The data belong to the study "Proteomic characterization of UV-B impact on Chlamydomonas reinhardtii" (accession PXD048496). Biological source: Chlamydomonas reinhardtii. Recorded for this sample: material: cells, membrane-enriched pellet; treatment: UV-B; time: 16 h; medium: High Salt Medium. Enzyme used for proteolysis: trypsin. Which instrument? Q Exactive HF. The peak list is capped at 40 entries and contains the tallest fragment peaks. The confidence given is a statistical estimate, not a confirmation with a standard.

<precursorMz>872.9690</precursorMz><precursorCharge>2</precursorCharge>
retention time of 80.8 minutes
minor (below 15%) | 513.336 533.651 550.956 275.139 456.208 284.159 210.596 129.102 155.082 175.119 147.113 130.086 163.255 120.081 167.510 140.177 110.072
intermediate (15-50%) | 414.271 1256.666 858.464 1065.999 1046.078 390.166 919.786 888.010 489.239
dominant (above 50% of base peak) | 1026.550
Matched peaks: 147.113: y1 +K; 414.271: y4 +PGI; 513.336: y5 +V; 275.139: b2 +[Formyl]-FV; 390.166: b3 +D; 489.239: b4 +V; 129.102: y1-H2O; 130.086: y1-NH3; 120.081: imm. F
Match: [Formyl]-FVDVMKEQNIVPGIK [toss-up, 40%]; anything else [toss-up, 60%]